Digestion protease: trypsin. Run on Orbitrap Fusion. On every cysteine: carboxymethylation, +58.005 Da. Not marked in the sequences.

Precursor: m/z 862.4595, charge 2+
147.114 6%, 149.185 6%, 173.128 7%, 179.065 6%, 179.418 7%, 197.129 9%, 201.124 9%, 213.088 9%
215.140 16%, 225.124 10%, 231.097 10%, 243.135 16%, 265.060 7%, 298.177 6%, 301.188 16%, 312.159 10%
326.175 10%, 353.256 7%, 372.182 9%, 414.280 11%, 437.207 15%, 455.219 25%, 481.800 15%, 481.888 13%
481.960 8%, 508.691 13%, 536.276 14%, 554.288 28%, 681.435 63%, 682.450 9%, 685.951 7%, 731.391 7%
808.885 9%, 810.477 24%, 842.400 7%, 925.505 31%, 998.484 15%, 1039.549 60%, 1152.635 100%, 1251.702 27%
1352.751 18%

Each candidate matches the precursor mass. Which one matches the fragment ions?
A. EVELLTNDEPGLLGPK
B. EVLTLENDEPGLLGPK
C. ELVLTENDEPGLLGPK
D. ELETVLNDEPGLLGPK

Best fit: D
b and y ions with a match: 6 for A, 6 for B, 7 for C and 11 for D.

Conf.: near certain
Peak assignments:
y1: 147.114
int TV-CO: 173.128
int TV: 201.124
int ET-H2O: 213.088
a2: 215.140
b2-H2O: 225.124
int ET: 231.097
b2: 243.135
y3: 301.188
b3: 372.182
b4-H2O: 455.219
b5-H2O: 554.288
y7: 681.435
y8: 810.477
y9: 925.505
y10: 1039.549
y11: 1152.635
y12: 1251.702
y13: 1352.751